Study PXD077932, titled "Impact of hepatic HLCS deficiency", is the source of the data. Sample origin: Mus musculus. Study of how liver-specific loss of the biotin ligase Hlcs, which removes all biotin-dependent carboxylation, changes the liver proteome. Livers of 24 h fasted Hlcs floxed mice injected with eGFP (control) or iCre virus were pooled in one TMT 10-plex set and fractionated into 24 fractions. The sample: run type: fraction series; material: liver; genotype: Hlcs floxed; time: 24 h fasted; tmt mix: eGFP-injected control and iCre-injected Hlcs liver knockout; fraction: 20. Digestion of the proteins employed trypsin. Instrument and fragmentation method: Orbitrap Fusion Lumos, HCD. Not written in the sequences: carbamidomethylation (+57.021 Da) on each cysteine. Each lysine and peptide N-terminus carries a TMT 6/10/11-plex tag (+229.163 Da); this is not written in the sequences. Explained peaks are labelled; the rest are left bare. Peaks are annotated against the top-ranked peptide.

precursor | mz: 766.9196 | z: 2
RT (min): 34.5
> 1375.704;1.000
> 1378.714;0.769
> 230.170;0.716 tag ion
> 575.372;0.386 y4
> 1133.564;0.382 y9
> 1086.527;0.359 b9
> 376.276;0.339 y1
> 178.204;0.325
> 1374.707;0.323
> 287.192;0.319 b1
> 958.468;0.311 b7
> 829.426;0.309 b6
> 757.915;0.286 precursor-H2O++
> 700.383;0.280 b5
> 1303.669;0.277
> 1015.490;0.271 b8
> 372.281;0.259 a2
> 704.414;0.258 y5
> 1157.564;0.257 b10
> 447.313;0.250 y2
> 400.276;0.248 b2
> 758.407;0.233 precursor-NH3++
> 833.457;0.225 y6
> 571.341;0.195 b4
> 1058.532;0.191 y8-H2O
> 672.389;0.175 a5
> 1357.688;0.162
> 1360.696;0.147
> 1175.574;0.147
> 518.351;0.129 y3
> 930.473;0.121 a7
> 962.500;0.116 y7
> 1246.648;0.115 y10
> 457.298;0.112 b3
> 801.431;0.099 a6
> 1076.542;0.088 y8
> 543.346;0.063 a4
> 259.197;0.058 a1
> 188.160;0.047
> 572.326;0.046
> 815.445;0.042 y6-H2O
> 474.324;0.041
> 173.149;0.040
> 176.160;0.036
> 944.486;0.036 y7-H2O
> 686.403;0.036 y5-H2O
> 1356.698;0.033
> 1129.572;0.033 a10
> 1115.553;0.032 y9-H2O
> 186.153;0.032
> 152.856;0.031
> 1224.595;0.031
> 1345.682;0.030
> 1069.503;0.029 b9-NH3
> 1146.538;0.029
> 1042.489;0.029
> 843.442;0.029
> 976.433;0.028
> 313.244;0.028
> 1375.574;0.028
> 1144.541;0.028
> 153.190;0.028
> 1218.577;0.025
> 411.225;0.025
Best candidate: GIGNEEEGAAK - very high, 99%
Formula: C59[13C]8H111N15[15N]2O23
Explained intensity: 66%
Bonds covered: 10 of 10
Protein: Interferon-inducible GTPase 1 (Iigp1, Q9QZ85)
Position in protein: 91-101
Observed mass: 1531.825 Da